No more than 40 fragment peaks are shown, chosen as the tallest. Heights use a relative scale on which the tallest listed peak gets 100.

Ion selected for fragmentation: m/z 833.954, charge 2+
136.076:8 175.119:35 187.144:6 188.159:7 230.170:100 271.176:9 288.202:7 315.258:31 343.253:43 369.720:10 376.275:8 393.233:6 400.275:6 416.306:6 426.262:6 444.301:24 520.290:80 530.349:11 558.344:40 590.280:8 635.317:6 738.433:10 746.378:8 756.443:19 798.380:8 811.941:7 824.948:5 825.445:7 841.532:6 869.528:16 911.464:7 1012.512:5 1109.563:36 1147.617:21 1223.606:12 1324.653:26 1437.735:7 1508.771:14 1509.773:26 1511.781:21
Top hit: (+229.16)-LTNPTIYDMTIR
ID confidence: 99%
Mods: a TMT 6/10/11-plex tag on the N-terminus
Monoisotopic mass: 1665.8963 Da
Matched intensity: 82%
Cleavages seen: 10 of 11
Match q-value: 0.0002
Protein: Dynactin subunit 4 (DCTN4-p62, Q7K130)
Observed mass: 1665.893 Da
Order not fixed by the main ion series: M9-T10
Peak annotations: 175.119 y1, 288.202 y2, 520.290 y4, 635.317 y5, 798.380 y6, 911.464 y7, 1012.512 y8, 1109.563 y9, 1223.606 y10, 1324.653 y11, 343.253 b1, 444.301 b2, 558.344 b3, 756.443 b5, 869.528 b6, 1147.617 b8, 271.176 y2-NH3, 738.433 b5-H2O, 315.258 a1, 416.306 a2, 530.349 a3, 841.532 a6, 824.948 precursor-H2O(2+), 825.445 precursor-NH3(2+), 590.280 int PTIYD, 136.076 imm(Y), 230.170 cleaved tag

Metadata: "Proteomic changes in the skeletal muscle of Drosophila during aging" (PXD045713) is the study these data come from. The sample is from Drosophila melanogaster. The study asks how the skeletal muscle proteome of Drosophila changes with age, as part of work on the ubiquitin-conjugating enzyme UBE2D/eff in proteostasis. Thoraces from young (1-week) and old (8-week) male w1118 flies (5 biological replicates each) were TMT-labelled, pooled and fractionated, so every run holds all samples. Recorded for this sample: run type: fraction series; strain: w1118; material: thorax (skeletal muscle), male; mixed conditions: age 1 week and 8 weeks; fraction: 1. Digestion was done with trypsin. Acquired on Orbitrap Fusion with HCD.